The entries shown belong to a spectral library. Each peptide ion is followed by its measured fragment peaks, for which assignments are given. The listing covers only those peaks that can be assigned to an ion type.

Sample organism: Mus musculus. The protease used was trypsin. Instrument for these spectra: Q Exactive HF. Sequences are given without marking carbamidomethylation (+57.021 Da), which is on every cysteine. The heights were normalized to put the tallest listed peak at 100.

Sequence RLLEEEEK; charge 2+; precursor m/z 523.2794
770.404 | 100 b6; 147.113 | 69 y1; 899.447 | 68 b7; 129.102 | 67 y1-18;
130.086 | 56 y1-17; 258.145 | 55 y2-18; 641.361 | 48 b5; 276.155 | 47 y2;
102.055 | 46 imm(E); 742.409 | 43 a6; 871.452 | 40 a7; 512.319 | 30 b4;
231.097 | 18 int EE-28; 514.275 | 16 precursor-18^2; 613.368 | 12 a5; 387.185 | 12 y3-18;
383.276 | 9 b3; 241.081 | 9 int EE-18; 259.092 | 9 int EE; 270.192 | 7 b2;
534.241 | 4 y4; 753.379 | 4 b6-17; 882.418 | 3 b7-17; 776.367 | 3 y6;
101.108 | 3 imm(K); 405.197 | 3 y3; 889.448 | 3 y7; 484.324 | 3 a4;
355.282 | 2 a3; 752.396 | 2 b6-18; 112.087 | 2 imm(R-17)
Chance of being right: 99%